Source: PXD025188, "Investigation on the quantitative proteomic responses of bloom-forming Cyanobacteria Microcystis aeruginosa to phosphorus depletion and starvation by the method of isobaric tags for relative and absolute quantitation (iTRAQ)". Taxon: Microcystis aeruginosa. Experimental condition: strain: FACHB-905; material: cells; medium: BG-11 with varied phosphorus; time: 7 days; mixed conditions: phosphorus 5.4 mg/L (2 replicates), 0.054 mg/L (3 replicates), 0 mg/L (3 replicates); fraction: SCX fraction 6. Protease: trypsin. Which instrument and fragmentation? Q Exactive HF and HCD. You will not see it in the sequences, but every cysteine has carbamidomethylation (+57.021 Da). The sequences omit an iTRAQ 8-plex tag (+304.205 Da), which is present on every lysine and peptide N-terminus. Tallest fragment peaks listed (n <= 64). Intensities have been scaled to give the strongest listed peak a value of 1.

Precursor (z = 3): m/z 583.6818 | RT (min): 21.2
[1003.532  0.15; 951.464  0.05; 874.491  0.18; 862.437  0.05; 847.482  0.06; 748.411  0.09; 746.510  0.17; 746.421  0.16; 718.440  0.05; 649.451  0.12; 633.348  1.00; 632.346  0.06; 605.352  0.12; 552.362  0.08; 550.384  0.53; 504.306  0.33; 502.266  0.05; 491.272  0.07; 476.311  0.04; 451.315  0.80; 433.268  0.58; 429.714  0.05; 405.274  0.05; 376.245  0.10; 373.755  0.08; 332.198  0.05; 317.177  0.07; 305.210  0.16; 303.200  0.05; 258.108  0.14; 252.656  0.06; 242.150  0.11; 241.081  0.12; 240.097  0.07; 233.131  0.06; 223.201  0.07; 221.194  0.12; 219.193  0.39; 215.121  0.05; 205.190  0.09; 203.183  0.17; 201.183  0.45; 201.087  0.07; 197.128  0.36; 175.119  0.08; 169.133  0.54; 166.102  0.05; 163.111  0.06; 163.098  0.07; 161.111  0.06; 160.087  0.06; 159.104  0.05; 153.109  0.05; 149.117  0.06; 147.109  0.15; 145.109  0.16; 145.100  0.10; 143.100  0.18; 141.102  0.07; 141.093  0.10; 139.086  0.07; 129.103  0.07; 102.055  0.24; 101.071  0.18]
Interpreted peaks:
451.315	y1 +K
550.384	y2 +V
649.451	y3 +V
746.510	y4 +P
373.755	y4 2+
433.268	b1 +Q
504.306	b2 +A
633.348	b3 +Q[Deamidated]
874.491	b5 +IQ
1003.532	b6 +E
405.274	a1
476.311	a2
605.352	a3
169.133	internal PV-CO
197.128	internal PV
201.087	internal AQ[Deamidated]
240.097	internal QE-H2O
242.150	internal IQ
258.108	internal QE
101.071	Q immonium
102.055	E immonium
305.210	intact tag
Best match: QAQ[Deamidated]IQEPVVK
Probability correct: 0.99
Could also be: none
Theoretical neutral mass: 1748.0294 Da
Share of listed intensity explained: 60%
Bond coverage: 8 of 9
Species: Microcystis aeruginosa